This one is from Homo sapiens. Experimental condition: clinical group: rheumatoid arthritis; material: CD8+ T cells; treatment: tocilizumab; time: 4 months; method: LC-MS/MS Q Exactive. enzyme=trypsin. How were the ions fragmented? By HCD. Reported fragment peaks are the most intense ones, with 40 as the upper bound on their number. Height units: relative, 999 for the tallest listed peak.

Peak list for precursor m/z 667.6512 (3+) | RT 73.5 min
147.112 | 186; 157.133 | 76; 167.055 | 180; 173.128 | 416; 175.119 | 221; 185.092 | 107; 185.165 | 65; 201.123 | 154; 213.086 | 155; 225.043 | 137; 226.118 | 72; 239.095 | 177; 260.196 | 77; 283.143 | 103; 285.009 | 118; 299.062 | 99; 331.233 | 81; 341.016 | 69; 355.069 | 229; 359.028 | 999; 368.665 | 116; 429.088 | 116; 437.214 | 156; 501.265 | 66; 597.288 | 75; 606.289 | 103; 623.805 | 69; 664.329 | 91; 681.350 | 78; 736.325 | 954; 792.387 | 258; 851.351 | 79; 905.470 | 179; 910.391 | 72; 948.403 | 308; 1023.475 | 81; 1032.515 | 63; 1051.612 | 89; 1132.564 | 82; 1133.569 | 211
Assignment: KDGLSYQIFPDPSDFDR isolated at M+1
Confidence: fairly high, 90%
Mods: none
Formula: C90H130N22O30
Calculated mass: 1998.9323 Da
Cleavages seen: 9 of 16
Protein match: Protein LBH (LBH, Q53QV2)
Position in protein: 37-53
Measured neutral mass: 1999.932 Da (M+1 peak)
Residues the ladder does not order: K1-S5, P12-D14, F15-D16
Marked peaks:
173.13,int(LS-CO)
175.12,y1
185.09,int(PS)
201.12,int(LS)
213.09,int(PD)
226.12,b2-H2O
368.67,y6^2
437.21,y3
501.27,b5
623.81,b11-H2O^2
664.33,b6
736.33,y6
792.39,b7
851.35,y7
905.47,b8
948.40,y8
1132.56,b10-NH3
1133.57,b10-NH3 13C